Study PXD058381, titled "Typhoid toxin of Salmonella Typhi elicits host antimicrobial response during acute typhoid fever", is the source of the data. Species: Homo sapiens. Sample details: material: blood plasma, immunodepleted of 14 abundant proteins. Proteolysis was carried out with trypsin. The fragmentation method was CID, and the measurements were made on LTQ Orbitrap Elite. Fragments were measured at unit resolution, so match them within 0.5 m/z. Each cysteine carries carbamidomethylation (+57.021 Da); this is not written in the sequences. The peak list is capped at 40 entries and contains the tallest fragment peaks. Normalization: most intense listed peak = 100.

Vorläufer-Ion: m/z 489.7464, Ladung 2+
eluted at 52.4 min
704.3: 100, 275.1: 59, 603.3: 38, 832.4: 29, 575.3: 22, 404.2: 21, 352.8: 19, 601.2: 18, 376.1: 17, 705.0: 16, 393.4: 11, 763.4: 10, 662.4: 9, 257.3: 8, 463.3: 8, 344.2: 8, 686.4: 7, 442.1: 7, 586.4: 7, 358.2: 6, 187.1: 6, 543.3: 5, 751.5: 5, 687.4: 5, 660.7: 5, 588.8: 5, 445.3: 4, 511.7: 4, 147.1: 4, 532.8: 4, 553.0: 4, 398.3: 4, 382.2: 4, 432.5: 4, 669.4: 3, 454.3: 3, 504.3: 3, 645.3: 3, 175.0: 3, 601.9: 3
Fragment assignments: 147.1 y1, 257.3 y3-H2O or b2-H2O, 275.1 y3 or b2, 352.8 y7²⁺, 358.2 b3-H2O, 376.1 b3, 393.4 y8-H2O²⁺, 404.2 y4, 504.3 b4, 575.3 b5, 603.3 y6, 704.3 y7, 832.4 b8
What it could be:
* [Formyl]-FVTQAEGAK	highly likely, 85%
Monoisotopic mass: 977.4818 Da
Matched intensity: 67%
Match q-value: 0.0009
Protein: Apolipoprotein B-100 (APOB, P04114)
Location: 1035-1043
Organism: Homo sapiens
Observed mass: 977.478 Da
Order not shown by the fragments: F1-V2, E6-A8